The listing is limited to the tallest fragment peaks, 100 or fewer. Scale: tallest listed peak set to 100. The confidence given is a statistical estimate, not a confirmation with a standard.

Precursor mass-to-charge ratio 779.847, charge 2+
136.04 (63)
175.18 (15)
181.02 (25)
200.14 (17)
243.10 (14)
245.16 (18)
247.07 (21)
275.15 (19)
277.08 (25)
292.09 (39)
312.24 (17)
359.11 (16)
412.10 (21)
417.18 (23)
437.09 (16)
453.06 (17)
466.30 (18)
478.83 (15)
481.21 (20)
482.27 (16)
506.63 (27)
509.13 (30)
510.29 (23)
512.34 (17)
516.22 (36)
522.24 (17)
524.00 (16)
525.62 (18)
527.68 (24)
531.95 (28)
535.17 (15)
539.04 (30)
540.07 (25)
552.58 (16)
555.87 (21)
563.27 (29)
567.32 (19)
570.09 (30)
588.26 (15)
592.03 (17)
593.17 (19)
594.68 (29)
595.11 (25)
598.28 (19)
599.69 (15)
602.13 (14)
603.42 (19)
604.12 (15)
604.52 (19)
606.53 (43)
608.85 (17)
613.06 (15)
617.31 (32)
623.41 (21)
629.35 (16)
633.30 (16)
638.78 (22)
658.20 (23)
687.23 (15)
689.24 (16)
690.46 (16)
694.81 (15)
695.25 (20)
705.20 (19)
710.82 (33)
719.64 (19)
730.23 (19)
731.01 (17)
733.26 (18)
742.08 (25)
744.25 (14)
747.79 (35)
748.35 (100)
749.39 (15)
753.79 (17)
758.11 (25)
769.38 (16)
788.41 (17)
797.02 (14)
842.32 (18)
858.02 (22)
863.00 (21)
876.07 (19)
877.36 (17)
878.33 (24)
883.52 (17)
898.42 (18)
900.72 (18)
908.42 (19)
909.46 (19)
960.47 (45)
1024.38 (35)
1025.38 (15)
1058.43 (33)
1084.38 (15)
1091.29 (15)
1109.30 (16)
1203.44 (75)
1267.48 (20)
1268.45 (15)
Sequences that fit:
#1 YQNEM[Oxidation]EMTVIER (99%)
Modified residues: oxidation on M5; Chemical formula: C64H103N17O24S2; Intensity explained: 18%; Protein match: Heavy-metal chelation domain-containing protein (Tery_4584, Q10W14); Location: 144-155; Measured neutral mass: 1557.679 Da; Stretches of unproven order: Y1-Q2, N3-E4, I10-E11
Labelled peaks: y1 = 175.18 | b2-NH3 = 275.15 | b2 = 292.09 | y3 = 417.18 | y4 = 516.22 | b4 = 535.17 | y5 = 617.31 | y6 = 748.35 | y6 isotope = 749.39 | y7 = 877.36 | y8 = 1024.38 | y8 isotope = 1025.38 | y10 = 1267.48 | y10 isotope = 1268.45

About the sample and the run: organism=Trichodesmium erythraeum IMS101. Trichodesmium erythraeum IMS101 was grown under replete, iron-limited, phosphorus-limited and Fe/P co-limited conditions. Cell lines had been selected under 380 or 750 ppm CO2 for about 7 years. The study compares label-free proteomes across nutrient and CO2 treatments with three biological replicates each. Sample conditions: strain: IMS101. Proteins were subjected to digestion with trypsin. MS/MS acquired on Orbitrap Fusion. Fragments were measured at unit resolution, so match them within 0.5 m/z.